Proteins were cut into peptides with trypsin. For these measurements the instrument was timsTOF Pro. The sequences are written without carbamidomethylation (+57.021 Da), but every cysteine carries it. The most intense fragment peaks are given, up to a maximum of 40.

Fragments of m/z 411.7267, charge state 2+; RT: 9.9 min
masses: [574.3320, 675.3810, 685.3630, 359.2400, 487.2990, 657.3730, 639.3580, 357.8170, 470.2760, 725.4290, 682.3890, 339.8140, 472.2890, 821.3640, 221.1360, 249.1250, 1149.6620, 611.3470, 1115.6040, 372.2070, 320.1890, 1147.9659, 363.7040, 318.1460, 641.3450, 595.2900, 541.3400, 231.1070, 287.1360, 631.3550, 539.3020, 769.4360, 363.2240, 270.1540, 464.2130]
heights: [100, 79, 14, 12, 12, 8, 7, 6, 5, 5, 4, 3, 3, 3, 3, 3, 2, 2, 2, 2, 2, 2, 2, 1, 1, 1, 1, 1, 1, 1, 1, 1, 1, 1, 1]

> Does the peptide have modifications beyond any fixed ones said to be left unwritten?
Negative.

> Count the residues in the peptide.
Peptide length = 7 residues.

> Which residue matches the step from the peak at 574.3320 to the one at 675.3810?
That is a gap of 101.0490, so it matches threonine (T) (residue mass 101.0477).

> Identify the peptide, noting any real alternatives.
1) FTSQALR, probability 98%

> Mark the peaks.
249.1250 (b2), 287.1360 (internal SQA), 318.1460 (b3-18), 359.2400 (y3), 464.2130 (b4), 470.2760 (y4-17), 487.2990 (y4), 574.3320 (y5), 657.3730 (y6-18), 675.3810 (y6)

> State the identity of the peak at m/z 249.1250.
Peak at m/z 249.1250, assigned b2: the first 2 residues (FT), charge 1+.

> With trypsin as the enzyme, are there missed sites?
It has none.